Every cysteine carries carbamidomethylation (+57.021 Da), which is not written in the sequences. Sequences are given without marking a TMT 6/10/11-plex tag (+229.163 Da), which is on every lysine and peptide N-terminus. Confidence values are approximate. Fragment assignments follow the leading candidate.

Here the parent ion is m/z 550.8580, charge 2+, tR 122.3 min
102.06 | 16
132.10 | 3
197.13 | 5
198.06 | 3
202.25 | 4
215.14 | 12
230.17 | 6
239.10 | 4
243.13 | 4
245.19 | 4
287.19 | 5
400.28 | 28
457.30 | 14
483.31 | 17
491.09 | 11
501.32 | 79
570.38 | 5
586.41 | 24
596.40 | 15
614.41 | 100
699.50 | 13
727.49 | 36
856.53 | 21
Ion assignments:
mz,ion
132.10,y1 +L
245.19,y2 +I
287.19,b1 +G
400.28,b2 +L
501.32,b3 +T
614.41,b4 +L
727.49,b5 +I
856.53,b6 +E
483.31,b3-H2O
596.40,b4-H2O
586.41,a4
699.50,a5
197.13,internal LT-H2O
215.14,internal LT
243.13,internal IE
102.06,E immonium
230.17,tag ion
Matches: {"GLTLIEIL": "high"}
Mods: only the fixed ones
Molecular formula: C49[13C]4H94N9[15N]O14
Calculated monoisotopic mass: 1099.7056 Da
Precursor error: -3.7 ppm
Matched intensity: 91%
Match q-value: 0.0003
Protein match: Succinyl-CoA:3-ketoacid-coenzyme A transferase (oxct1b, Q08CC2)
Protein positions: 491-498
Species: Danio rerio
Precursor neutral mass: 1099.701 Da

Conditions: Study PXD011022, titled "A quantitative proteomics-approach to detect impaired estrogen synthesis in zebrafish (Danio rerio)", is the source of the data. The material is from Danio rerio. Conditions of this sample: material: liver; time: 21 days exposure. Proteins were proteolysed with trypsin. Instrument used: Q Exactive.